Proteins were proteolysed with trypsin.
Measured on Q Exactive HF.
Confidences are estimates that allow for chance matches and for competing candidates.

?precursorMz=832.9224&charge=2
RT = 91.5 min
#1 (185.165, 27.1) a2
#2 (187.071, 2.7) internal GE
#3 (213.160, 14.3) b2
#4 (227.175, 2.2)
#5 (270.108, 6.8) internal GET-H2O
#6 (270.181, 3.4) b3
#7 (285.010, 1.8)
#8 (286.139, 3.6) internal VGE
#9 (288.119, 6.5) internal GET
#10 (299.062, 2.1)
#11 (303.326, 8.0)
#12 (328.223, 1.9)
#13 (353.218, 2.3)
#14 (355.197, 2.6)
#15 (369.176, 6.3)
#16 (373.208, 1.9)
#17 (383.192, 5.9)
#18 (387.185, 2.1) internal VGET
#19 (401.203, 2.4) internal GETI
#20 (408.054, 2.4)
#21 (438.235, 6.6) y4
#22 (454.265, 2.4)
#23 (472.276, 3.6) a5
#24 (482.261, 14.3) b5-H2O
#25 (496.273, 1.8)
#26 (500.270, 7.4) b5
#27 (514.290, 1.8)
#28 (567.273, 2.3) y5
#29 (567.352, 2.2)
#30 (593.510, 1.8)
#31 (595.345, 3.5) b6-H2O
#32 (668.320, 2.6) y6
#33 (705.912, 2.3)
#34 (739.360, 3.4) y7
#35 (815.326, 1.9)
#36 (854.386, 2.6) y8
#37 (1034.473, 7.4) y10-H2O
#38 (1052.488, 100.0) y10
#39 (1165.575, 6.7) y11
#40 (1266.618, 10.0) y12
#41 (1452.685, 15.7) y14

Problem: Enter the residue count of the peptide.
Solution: It has 16 residues.

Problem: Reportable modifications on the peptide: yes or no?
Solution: No, there is none to report.

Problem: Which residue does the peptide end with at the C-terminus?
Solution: Lysine, i.e. K.

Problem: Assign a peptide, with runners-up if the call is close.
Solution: IVGETIPTDATESGFK
Match probability: 99%

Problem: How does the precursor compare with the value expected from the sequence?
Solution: Calculated m/z: 832.9225; error: -0.1 ppm.